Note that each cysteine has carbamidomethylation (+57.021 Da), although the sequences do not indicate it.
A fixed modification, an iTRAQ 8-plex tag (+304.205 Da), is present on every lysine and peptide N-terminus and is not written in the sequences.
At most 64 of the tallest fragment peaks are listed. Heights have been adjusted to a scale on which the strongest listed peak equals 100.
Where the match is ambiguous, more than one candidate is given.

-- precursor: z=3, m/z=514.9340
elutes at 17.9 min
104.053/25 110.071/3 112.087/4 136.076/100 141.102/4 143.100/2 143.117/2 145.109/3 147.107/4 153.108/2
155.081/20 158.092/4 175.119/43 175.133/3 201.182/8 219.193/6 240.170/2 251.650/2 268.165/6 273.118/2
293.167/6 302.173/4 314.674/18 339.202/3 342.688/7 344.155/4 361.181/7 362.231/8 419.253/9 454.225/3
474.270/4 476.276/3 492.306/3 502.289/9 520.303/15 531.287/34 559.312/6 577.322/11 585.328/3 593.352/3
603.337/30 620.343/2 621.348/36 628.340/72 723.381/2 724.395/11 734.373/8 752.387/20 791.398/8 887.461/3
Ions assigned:
y(1) +R 175.119
y(3) +AD 361.181
y(4) +I 474.270
y(5) +G 531.287
y(6) +P 628.340
y(6)^2 314.674
y(7) +Y 791.398
b(1) +G 362.231
b(2) +G 419.253
b(3) +T 520.303
b(4) +T 621.348
b(5) +M 752.387
y(1)-NH3 158.092
y(2)-NH3 273.118
y(3)-NH3 344.155
b(3)-H2O 502.289
b(4)-H2O 603.337
b(5)-H2O 734.373
a(3) 492.306
a(4) 593.352
a(5) 724.395
internal PG 155.081
internal PGI 268.165
internal PGIA 339.202
internal PGIAD 454.225
M immonium 104.053
R-NH3 immonium 112.087
Y immonium 136.076
Likeliest peptide: GGTTMYPGIADR [very high]
Modifications: only the fixed ones | Calculated monoisotopic mass: 1541.7815 Da | Share of listed intensity explained: 85% | Cleavages seen: 10 of 11 | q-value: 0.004 | Measured neutral mass: 1541.780 Da | Termini: one end was not made by the enzyme

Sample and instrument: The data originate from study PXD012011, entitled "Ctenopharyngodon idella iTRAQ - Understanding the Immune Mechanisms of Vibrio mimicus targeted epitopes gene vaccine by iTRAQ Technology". The sample originates from Ctenopharyngodon idella. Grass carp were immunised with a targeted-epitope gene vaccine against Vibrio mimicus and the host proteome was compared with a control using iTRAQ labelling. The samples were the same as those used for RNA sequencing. Proteolysis: trypsin. Instrument | Q Exactive.